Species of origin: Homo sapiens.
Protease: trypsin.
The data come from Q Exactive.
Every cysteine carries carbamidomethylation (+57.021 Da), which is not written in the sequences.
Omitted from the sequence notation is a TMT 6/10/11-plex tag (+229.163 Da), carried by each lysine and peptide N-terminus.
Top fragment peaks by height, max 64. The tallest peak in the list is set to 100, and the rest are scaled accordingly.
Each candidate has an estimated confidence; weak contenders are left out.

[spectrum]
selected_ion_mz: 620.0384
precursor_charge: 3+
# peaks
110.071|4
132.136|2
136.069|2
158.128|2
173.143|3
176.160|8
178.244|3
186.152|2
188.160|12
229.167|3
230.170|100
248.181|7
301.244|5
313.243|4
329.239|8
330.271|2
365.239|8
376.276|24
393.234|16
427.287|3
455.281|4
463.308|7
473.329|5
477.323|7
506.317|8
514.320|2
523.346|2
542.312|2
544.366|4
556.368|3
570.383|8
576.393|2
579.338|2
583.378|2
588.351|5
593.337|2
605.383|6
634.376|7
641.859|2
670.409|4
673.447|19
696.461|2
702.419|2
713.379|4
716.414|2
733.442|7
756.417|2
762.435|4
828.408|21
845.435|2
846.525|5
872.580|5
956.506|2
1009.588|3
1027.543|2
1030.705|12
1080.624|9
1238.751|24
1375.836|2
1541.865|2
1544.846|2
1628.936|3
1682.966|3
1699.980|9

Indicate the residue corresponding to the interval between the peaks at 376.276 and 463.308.
With a residue mass of 87.032, serine (S) matches the gap of 87.032.

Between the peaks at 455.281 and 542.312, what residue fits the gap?
Observed 87.031, residue mass 87.032, matched to serine (S).

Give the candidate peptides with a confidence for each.
#1 PQSGNDKPLSK: high

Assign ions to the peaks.
tag ion (230.170), y1 (376.276), a2 (427.287), b2 (455.281), y2 (463.308), a3 (514.320), b3 (542.312), y3 (576.393), b7^2 (593.337), b8^2 (641.859), y4 (673.447), y9^2 (702.419), b5 (713.379), b6 (828.408), y5 (1030.705)

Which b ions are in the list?
b2, b3, b5, b6, b7 and b8.

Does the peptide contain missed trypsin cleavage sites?
Zero.

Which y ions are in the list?
y1, y2, y3, y4, y5 and y9.

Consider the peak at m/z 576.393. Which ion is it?
The peak at m/z 576.393 is assigned to y3, which represents the last 3 residues (LSK), charge 1+.